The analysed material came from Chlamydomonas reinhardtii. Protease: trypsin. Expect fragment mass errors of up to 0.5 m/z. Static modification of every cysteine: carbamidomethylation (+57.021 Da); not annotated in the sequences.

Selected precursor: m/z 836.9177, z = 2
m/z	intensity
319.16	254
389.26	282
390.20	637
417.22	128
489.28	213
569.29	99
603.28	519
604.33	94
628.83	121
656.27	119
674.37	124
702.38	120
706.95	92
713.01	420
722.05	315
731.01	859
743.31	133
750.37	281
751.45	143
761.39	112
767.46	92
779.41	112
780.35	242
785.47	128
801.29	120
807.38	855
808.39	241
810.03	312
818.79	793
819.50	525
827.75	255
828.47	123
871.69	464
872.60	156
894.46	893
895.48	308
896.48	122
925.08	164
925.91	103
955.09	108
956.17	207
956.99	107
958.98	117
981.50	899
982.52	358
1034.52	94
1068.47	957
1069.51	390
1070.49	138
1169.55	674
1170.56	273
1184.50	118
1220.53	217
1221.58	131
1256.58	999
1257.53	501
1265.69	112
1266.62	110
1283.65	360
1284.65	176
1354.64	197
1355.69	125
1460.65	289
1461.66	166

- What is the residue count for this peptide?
  The peptide has 17 residues.

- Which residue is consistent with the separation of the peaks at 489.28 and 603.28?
  The spacing of 114.00 matches asparagine (N), whose residue mass is 114.04.

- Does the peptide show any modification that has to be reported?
  Modifications to report: none.

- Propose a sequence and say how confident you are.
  {"LVGFSTSSSGFNVASGR": "99%"}

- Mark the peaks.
  319.16 [y3], 389.26 [a4], 390.20 [y4], 417.22 [b4], 489.28 [y5], 603.28 [y6], 604.33 [y6 iso1], 628.83 [y13++], 674.37 [b7-H2O], 702.38 [y14++], 731.01 [y15++], 750.37 [y7], 751.45 [y7 iso1], 761.39 [b8-H2O], 779.41 [b8], 780.35 [y16++], 807.38 [y8], 808.39 [y8 iso1], 827.75 [p-H2O++], 894.46 [y9], 895.48 [y9 iso1], 981.50 [y10], 982.52 [y10 iso1], 1068.47 [y11], 1069.51 [y11 iso1], 1169.55 [y12], 1170.56 [y12 iso1], 1184.50 [b12], 1256.58 [y13], 1257.53 [y13 iso1], 1265.69 [b13-H2O], 1283.65 [b13], 1284.65 [b13 iso1], 1354.64 [b14], 1355.69 [b14 iso1], 1460.65 [y15], 1461.66 [y15 iso1]

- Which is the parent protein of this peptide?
  SRCR domain-containing protein (CHLRE_01g042300v5, A0A2K3E7I0), residues 1739 to 1755.

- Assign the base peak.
  The peak at m/z 1256.58 is the ion y13, which here means the last 13 residues (STSSSGFNVASGR), charge 1+.